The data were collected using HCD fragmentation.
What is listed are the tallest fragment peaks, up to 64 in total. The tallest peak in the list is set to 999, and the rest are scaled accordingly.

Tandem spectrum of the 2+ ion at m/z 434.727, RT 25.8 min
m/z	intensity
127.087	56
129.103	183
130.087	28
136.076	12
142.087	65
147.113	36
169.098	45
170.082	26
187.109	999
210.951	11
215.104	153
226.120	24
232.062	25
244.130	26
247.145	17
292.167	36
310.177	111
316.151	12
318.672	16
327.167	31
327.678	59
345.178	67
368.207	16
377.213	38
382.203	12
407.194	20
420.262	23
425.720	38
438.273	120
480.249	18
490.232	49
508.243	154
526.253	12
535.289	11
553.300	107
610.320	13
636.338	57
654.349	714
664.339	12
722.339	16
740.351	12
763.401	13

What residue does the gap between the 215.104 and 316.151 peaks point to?
Delta = 101.047; match: threonine (T) (residue mass 101.048).

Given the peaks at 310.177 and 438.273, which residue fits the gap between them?
It works out to 128.096, which fits lysine (K) (residue mass 128.095).

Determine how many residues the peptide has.
Residue count: 7.

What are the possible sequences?
DVTDKYK [99%]

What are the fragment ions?
| m/z | ion |
|---|---|
| 187.109 | a2 |
| 654.349 | y5 |
| 129.103 | y1-H2O |
| 508.243 | internal-TDKY |
| 215.104 | b2 |
| 438.273 | y3 |
| 310.177 | y2 |
| 553.300 | y4 |
| 345.178 | internal-TDK |
| 327.678 | y5++ |
| 636.338 | y5-H2O |
| 425.720 | p-H2O++ |
| 377.213 | y6++ |
| 147.113 | y1 |
| 292.167 | y2-H2O |
| 327.167 | internal-TDK-H2O |
| 130.087 | y1-NH3 |
| 244.130 | internal-DK |
| 420.262 | y3-H2O |
| 407.194 | internal-DKY |
| 318.672 | y5-H2O++ |
| 368.207 | y6-H2O++ |
| 722.339 | b6 |
| 316.151 | b3 |
| 136.076 | Imm-Y |
| 535.289 | y4-H2O |

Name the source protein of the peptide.
Protein-glutamine gamma-glutamyltransferase E (TGM3, Q08188), residues 435 to 441.

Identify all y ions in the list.
y1, y2, y3, y4, y5 and y6.